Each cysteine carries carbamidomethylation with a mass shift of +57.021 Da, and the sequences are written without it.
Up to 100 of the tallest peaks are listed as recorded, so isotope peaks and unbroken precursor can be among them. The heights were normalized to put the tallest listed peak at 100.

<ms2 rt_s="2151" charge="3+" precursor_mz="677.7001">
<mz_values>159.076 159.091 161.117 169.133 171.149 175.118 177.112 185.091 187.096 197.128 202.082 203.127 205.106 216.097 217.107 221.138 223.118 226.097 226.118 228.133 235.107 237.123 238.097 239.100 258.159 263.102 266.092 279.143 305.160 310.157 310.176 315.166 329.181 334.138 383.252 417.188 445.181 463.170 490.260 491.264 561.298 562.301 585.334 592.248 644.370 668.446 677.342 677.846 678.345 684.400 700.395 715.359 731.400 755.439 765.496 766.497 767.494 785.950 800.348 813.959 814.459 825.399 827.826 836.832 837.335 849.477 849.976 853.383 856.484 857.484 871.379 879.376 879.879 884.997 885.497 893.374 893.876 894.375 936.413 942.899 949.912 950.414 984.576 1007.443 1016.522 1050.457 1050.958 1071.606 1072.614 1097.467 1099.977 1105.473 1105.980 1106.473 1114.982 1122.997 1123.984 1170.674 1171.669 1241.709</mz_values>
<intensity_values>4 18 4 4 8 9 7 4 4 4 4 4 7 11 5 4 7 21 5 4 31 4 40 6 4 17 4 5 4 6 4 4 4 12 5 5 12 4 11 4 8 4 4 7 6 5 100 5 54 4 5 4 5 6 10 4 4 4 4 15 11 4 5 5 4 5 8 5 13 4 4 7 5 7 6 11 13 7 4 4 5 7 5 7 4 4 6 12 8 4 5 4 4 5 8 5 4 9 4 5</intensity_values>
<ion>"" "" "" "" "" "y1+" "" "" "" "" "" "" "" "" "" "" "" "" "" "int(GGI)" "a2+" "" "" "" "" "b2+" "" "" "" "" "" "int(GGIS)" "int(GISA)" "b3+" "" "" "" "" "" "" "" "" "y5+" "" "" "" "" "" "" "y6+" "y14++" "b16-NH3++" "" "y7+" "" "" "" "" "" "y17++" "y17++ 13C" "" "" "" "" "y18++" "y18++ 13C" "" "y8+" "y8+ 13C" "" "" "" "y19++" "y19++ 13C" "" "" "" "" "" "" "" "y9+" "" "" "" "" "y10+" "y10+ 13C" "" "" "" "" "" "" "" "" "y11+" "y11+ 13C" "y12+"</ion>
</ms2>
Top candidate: DFAAGGISAAVSKTAVAPIER [confident]
Mods: none | Molecular formula: C89H147N25O29 | Calculated mass: 2030.0797 Da | Intensity explained: 26% | Backbone bonds with an ion: 13 of 20 | Source protein: ADP,ATP carrier protein (sesB, Q26365) | Residues: 26-46

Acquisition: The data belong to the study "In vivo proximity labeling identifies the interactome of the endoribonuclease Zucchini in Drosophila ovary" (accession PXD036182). The analysed material came from Drosophila melanogaster. Sample conditions: material: ovary; extract: streptavidin-enriched biotinylated peptides. Digestion was done with trypsin. Recorded with HCD fragmentation (instrument: Orbitrap Eclipse).